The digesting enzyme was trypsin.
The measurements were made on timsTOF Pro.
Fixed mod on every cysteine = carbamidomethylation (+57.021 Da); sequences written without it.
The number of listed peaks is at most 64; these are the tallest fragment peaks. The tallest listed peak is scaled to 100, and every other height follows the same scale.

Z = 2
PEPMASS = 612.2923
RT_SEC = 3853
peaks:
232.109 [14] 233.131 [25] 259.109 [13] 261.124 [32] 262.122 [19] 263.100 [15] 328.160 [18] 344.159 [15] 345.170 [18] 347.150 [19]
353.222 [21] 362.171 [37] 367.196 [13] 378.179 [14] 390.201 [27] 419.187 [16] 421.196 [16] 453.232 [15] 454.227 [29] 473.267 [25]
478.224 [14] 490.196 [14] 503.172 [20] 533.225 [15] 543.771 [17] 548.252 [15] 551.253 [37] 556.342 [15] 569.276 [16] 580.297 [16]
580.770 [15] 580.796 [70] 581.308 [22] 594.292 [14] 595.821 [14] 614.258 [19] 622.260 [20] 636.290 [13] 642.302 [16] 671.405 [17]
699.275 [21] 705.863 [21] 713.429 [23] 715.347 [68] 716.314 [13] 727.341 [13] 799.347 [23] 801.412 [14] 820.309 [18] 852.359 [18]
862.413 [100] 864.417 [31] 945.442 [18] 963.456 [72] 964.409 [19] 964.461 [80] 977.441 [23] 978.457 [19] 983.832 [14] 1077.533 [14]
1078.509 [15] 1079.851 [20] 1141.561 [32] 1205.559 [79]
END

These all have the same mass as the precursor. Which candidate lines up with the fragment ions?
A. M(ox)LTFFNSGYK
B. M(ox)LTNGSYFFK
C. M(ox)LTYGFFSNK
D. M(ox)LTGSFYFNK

The answer is A.

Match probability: 99%
Assignments:
367.20: y3
454.23: y4
715.35: y6
862.41: y7
963.46: y8
261.12: b2
362.17: b3
551.25: y5-17
945.44: y8-18
344.16: b3-18
233.13: a2
964.46: y8 M+1